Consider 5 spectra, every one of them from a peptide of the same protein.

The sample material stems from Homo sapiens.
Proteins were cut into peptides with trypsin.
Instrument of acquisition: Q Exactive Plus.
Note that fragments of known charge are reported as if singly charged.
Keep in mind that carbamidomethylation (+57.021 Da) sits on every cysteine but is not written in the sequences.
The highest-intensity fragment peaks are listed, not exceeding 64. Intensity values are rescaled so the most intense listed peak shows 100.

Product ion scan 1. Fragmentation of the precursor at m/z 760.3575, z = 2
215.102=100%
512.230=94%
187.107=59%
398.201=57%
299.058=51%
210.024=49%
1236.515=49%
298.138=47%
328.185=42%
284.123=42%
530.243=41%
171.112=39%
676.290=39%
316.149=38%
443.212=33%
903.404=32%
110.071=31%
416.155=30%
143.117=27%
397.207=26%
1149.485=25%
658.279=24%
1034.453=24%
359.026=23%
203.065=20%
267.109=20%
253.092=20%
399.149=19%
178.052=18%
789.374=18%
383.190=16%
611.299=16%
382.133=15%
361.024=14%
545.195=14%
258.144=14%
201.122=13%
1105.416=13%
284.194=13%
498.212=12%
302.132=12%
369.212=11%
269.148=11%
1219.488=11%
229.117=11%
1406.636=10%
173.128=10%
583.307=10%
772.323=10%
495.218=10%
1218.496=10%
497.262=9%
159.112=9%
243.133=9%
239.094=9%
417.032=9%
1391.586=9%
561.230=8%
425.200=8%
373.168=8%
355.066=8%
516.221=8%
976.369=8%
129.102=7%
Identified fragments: 110.071 is immonium H, 143.117 is a2, 171.112 is b2, 243.133 is y2-H2O, 258.144 is internal-GLS, 284.194 is b3, 298.138 is internal-LSD-H2O, 316.149 is internal-LSD, 373.168 is internal-GLSD, 382.133 is internal-DHE, 398.201 is y3, 416.155 is internal-YDH, 443.212 is y7-H2O²⁺, 495.218 is y4-H2O, 545.195 is internal-YDHE, 658.279 is y5-H2O, 676.290 is y5, 789.374 is y6, 903.404 is y7, 1034.453 is y8, 1149.485 is y9, 1218.496 is y10-H2O, 1219.488 is y10-NH3, 1236.515 is y10
What it could be:
#1 LGLSDMNLYDHEL | 99%

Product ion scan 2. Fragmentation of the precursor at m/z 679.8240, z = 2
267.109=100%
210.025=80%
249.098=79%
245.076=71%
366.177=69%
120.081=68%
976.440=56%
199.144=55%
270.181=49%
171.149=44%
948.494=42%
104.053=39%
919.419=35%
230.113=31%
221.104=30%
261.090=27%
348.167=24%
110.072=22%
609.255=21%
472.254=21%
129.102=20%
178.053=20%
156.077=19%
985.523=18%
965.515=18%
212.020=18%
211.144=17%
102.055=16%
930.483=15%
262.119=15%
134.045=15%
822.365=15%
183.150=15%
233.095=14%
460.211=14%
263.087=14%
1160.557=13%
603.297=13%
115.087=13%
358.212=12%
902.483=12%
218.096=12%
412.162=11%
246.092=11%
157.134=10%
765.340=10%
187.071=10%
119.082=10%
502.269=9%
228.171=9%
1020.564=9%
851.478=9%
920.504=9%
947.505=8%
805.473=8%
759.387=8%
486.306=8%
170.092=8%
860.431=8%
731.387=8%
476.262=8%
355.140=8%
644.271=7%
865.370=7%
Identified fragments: 102.055 is a1, 104.053 is immonium M, 110.072 is immonium H, 120.081 is immonium F, 134.045 is y1, 183.150 is internal-PL-CO, 211.144 is internal-PL, 218.096 is internal-NM-CO, 228.171 is internal-VK, 233.095 is internal-ME-CO, 245.076 is y2-H2O, 246.092 is internal-NM, 249.098 is b2-H2O, 261.090 is internal-ME, 262.119 is internal-FN, 263.087 is y2, 267.109 is b2, 348.167 is b3-H2O, 358.212 is internal-PLF, 366.177 is b3, 472.254 is internal-PLFN, 476.262 is b4-H2O, 486.306 is internal-KPLF, 603.297 is internal-PLFNM, 851.478 is b7, 865.370 is y7, 947.505 is b8-H2O, 948.494 is b8-NH3, 965.515 is b8, 976.440 is y8-NH3
What it could be:
#1 EHVKPLFNMED | 99%

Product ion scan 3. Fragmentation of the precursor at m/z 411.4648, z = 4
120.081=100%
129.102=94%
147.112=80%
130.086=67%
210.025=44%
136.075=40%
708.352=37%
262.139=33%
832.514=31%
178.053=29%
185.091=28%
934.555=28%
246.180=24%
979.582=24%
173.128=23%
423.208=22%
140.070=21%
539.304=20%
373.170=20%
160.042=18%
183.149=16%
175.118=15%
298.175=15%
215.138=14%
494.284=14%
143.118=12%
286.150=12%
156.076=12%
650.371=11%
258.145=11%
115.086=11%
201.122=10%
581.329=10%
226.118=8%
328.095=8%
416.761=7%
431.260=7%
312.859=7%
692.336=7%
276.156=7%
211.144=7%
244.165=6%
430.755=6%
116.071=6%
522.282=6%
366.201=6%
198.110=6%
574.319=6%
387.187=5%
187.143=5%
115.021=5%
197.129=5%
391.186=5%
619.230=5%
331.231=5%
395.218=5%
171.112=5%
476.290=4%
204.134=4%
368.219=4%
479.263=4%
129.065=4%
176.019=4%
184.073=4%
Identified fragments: 120.081 is immonium F, 129.102 is y1-H2O, 130.086 is y1-NH3, 147.112 is y1, 262.139 is y2, 286.150 is b2, 373.170 is y3-H2O, 395.218 is a3, 423.208 is b3, 430.755 is b7²⁺, 650.371 is b5
What it could be:
#1 REHVKPLFNMEDK | 99%

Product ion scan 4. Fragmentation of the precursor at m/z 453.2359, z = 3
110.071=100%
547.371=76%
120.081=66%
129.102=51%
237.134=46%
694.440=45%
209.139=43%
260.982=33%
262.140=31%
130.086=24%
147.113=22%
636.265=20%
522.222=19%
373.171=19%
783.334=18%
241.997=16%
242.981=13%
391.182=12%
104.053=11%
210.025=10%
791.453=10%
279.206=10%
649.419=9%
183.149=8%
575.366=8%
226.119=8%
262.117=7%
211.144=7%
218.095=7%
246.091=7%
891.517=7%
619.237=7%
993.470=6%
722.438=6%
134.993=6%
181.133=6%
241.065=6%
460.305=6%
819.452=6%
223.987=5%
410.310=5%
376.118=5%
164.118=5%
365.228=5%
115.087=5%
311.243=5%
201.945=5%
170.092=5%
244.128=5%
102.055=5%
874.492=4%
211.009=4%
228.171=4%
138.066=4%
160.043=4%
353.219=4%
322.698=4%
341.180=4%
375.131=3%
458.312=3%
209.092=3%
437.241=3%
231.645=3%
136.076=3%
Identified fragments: 102.055 is immonium E, 104.053 is immonium M, 110.071 is immonium H, 120.081 is immonium F, 129.102 is y1-H2O, 130.086 is y1-NH3, 147.113 is y1, 183.149 is internal-PL-CO, 209.139 is a2, 211.144 is internal-PL, 218.095 is internal-NM-CO, 228.171 is internal-VK, 231.645 is b4²⁺, 237.134 is b2, 244.128 is y2-H2O, 246.091 is internal-NM, 262.117 is internal-FN, 262.140 is y2, 365.228 is b3, 373.171 is y3-H2O, 375.131 is internal-NME, 376.118 is internal-MED, 391.182 is y3, 522.222 is y4, 547.371 is a5, 575.366 is b5, 619.237 is y5-NH3, 636.265 is y5, 694.440 is a6, 722.438 is b6, 783.334 is y6, 819.452 is b7-NH3, 993.470 is y8
What it could be:
#1 HVKPLFNMEDK | 99%

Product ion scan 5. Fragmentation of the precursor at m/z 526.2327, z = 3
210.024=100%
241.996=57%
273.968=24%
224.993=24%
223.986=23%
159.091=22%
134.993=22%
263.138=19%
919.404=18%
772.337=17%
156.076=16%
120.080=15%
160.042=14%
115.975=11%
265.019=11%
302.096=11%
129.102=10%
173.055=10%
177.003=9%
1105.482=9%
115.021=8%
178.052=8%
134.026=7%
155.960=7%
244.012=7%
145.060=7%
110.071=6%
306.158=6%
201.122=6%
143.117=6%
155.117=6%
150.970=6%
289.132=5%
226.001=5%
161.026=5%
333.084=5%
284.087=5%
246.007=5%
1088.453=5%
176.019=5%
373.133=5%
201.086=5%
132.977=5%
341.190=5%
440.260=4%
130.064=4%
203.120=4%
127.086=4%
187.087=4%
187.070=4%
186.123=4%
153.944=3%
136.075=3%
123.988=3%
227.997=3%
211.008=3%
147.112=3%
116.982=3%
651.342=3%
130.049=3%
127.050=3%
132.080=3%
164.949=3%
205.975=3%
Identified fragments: 110.071 is immonium H, 120.080 is immonium F, 145.060 is a2, 156.076 is y1, 159.091 is immonium W, 173.055 is b2, 284.087 is b3-H2O, 302.096 is b3, 333.084 is internal-GCD, 341.190 is y3, 373.133 is b4, 440.260 is y4, 772.337 is y7, 919.404 is y8, 1088.453 is y9-NH3, 1105.482 is y9
What it could be:
#1 DGEAVWFGCDVGKH | 99%

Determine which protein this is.
Bleomycin hydrolase (BLMH, Q13867).

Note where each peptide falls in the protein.
REHVKPLFNMEDK (255-267), EHVKPLFNMED (256-266), HVKPLFNMEDK (257-267), DGEAVWFGCDVGKH (318-331), LGLSDMNLYDHEL (336-348).

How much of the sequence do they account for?
9% of the protein: 40 of 455 residues.